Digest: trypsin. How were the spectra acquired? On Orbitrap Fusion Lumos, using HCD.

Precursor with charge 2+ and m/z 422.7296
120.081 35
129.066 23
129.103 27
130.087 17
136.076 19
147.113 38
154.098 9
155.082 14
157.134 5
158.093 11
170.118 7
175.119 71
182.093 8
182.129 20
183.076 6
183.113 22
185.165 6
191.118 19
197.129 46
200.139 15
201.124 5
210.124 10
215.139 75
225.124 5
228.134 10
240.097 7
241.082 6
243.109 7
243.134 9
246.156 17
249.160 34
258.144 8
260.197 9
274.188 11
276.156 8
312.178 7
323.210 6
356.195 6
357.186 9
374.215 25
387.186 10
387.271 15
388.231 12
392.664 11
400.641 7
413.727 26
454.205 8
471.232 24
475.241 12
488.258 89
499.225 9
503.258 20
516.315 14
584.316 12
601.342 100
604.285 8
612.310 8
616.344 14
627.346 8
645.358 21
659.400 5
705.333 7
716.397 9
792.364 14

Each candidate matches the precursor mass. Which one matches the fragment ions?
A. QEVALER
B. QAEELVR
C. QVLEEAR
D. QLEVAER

The answer is B. Matched b and y ions per candidate: 2 for A, 6 for B, 4 for C and 2 for D.

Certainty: 0.99
Peak identities:
y1: 175.119
precursor-H2O(2+): 413.727
y5: 645.358
y3: 387.271
y4: 516.315
y2: 274.188
y1-NH3: 158.093
y6: 716.397
y5-H2O: 627.346
b2-H2O: 182.093
b2-NH3: 183.076